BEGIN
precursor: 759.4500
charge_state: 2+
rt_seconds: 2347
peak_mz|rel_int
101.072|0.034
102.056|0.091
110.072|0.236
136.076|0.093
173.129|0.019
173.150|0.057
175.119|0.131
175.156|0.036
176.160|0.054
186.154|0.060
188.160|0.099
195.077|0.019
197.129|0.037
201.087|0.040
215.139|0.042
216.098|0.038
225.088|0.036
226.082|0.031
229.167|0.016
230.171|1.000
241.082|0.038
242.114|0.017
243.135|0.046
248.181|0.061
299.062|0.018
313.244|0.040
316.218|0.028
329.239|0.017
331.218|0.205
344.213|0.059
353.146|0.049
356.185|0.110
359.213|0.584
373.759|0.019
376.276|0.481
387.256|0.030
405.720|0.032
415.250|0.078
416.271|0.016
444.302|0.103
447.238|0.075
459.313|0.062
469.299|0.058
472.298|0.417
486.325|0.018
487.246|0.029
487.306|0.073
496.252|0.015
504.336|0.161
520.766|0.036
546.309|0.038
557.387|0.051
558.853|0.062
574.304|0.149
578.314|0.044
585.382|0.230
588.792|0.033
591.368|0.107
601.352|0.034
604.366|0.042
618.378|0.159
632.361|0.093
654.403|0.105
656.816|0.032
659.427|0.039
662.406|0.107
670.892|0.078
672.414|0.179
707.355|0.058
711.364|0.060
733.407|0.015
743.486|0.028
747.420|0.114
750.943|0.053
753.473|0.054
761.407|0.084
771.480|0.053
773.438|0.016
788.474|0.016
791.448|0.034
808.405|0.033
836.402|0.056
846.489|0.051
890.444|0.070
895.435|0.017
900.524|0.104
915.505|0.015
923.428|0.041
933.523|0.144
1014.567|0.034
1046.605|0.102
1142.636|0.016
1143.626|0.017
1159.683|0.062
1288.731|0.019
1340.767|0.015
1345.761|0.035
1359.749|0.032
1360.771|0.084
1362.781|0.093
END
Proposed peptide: [TMT6plex]-ELLSVENQK[TMT6plex]
Confidence: 99%
Elemental formula: C61[13C]8H118N14[15N]2O21
Precursor error: -0.8 ppm
Explained intensity: 57%
Bonds covered: 8 of 8
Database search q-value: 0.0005
Source protein: CAP-Gly domain-containing linker protein 1 (Clip1, Q922J3)
Taxon: Mus musculus
Observed mass: 1516.885 Da
Peak annotations: y1 +K[TMT6plex] (376.276), y2 +Q (504.336), y3 +N (618.378), y4 +E (747.420), y5 +V (846.489), y6 +S (933.523), y7 +L (1046.605), y8 +L (1159.683), b1 +[TMT6plex]-E (359.213), b2 +L (472.298), b3 +L (585.382), b4 +S (672.414), b5 +V (771.480), b6 +E (900.524), b7 +N (1014.567), b8 +Q (1142.636), y2-H2O (486.325), y2-NH3 (487.306), y3-NH3 (601.352), y6-H2O (915.505), b4-H2O (654.403), b5-H2O (753.473), a1 (331.218), a2 (444.302), a3 (557.387), a5 (743.486), parent-NH3²⁺ (750.943), imm(Q) (101.072), imm(E) (102.056), cleaved tag (230.171)

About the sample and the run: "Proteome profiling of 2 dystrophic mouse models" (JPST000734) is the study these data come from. Sample source (organism): Mus musculus. Conditions of this sample: strain: C57BL/6 background; material: tibialis anterior muscle; health: mixed: healthy and Duchenne muscular dystrophy models; time: 80 weeks of age; multiplexed genotypes: wild type, mdx, mdx52 (3 mice each); fraction: IEF fraction 45. Protein cleavage by trypsin. Spectra were recorded on Q Exactive using HCD fragmentation.